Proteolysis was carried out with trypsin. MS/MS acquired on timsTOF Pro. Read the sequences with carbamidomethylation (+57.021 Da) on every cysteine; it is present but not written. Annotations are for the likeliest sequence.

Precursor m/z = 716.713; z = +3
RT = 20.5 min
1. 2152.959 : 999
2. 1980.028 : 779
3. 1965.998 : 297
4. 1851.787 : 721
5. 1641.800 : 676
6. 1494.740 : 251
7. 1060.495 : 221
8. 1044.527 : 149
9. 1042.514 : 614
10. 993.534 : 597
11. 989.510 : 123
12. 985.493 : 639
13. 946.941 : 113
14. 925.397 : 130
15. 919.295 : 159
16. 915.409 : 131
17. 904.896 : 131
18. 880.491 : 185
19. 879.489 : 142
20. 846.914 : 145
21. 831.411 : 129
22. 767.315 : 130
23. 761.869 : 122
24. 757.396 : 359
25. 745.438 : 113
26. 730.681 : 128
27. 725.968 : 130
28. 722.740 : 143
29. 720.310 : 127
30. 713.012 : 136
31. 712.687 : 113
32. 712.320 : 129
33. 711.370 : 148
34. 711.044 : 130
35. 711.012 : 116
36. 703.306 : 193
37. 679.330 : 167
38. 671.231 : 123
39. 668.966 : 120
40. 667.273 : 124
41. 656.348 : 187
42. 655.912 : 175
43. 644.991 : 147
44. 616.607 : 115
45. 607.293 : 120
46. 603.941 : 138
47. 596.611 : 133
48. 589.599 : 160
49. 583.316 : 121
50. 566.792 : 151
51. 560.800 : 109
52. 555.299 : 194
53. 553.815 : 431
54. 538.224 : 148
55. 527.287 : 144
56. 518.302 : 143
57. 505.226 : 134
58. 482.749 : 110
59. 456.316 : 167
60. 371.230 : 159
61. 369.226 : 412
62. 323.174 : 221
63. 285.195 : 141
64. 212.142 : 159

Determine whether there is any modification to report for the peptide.
Negative.

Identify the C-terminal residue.
That is arginine (R).

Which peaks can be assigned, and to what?
y3 (369.226) | b4 (456.316) | int PDPNN (538.224) | b10^2 (553.815) | y4 (555.299) | y5 (656.348) | prec-NH3^3 (711.044) | y6 (757.396) | y15^2 (846.914) | b8 (879.489) | y8 (985.493) | b9 (993.534) | y9 (1042.514)

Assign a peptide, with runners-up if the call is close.
KITIPDPNNIGPMTTWPPR (confidence 99%)